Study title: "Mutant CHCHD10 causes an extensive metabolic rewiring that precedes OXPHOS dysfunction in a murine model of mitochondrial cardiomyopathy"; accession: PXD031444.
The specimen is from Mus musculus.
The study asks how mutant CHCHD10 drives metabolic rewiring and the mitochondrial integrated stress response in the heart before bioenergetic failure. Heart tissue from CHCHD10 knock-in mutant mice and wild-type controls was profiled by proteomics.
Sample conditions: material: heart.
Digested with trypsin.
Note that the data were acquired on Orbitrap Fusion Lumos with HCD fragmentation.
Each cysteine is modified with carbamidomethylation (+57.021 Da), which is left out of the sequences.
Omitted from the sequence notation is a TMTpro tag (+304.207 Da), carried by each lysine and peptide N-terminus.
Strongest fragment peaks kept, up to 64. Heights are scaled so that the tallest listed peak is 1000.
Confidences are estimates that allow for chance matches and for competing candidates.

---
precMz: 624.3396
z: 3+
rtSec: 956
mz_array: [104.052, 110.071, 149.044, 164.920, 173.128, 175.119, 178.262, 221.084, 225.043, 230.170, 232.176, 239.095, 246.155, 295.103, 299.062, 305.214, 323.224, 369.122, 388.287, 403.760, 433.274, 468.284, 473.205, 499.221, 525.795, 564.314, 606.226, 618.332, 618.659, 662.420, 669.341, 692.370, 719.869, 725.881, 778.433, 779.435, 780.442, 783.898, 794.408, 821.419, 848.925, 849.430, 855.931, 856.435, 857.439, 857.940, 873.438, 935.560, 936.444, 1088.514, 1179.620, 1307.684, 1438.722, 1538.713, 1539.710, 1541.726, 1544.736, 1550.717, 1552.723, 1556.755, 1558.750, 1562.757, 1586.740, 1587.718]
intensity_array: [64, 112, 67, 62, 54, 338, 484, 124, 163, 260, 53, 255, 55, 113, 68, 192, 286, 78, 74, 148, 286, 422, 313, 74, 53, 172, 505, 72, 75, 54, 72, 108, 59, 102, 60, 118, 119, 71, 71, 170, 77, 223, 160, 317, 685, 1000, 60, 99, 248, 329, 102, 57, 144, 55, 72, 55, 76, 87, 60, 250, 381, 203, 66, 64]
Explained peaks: {"y1": 175.119, "y2": 246.155, "y4++": 403.760, "y5": 935.560, "y5++": 468.284, "y6++": 525.795, "y7": 1179.620, "y8": 1307.684, "y9": 1438.722, "y9++": 719.869, "b1": 433.274, "b2": 564.314, "b3": 692.370, "b4": 821.419, "b5": 936.444, "precursor-H2O+++": 618.332, "precursor-NH3+++": 618.659, "imm M": 104.052, "tag ion": 305.214}
Sequences that fit:
1. QMQEDEQKAR (confidence 0.99)
Modified residues: only the fixed ones
Chemical formula: C65[13C]14H133N19[15N]4O26S
Error: +5.6 ppm
Backbone bonds with an ion: 8 of 9
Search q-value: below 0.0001
Taxon: Mus musculus
Neutral mass: 1869.997 Da